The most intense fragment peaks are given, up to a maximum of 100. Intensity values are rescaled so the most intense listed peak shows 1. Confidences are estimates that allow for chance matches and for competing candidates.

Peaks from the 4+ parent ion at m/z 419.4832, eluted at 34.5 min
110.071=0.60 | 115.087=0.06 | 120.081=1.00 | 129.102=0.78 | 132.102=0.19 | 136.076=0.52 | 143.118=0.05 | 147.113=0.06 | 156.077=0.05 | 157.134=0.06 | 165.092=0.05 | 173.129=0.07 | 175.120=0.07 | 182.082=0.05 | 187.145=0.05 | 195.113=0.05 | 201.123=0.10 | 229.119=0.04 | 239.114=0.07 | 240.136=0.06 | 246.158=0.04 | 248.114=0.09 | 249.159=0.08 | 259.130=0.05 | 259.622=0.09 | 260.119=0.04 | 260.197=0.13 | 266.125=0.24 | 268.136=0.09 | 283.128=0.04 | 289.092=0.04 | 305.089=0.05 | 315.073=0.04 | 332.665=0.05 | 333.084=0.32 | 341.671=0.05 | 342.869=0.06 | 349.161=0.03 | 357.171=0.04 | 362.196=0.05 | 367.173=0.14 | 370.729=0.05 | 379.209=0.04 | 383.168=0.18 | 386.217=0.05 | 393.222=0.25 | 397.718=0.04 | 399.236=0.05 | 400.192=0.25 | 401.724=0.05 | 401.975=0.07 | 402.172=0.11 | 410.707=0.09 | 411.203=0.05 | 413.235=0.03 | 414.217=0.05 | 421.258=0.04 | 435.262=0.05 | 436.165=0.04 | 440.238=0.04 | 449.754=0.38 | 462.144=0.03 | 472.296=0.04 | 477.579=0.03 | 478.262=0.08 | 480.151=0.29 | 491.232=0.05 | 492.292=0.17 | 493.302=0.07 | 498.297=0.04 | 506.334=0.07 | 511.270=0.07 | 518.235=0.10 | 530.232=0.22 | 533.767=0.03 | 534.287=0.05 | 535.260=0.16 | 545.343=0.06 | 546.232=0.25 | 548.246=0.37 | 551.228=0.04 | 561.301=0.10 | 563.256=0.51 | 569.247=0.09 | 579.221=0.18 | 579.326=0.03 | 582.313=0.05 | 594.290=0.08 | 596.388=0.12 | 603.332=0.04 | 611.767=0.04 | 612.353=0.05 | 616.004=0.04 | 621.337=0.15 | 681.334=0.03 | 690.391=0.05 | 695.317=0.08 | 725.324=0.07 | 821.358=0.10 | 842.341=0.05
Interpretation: HQLYREKVEVFRA
Confidence: near certain
Formula: C76H119N23O20
Theoretical neutral mass: 1673.9002 Da
Precursor mass error: +2.1 ppm
Share of listed intensity explained: 28%
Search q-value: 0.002
Residues whose order the peaks leave open: H1-Q2, Y4-E6, R12-A13
Assignments:
mz,ion
110.071,immonium H
120.081,immonium F
136.076,immonium Y
246.158,y_2
248.114,b_2-H2O
266.125,b_2
379.209,b_3
393.222,y_3
414.217,b_6^2
478.262,b_7^2
492.292,y_4
603.332,y_5-H2O
621.337,y_5
681.334,b_5-NH3
Probably mixed in: QRDYFGAHTY [z=3] - y_1 182.082, y_2 283.128, b_3 400.192, y_5 548.246, b_4 563.256, y_6 695.317

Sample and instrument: Species listed for the study: Escherichia coli and Homo sapiens. Sample preparation did not include digestion with a protease. Fragmentation by HCD; spectra measured on Orbitrap Exploris 480.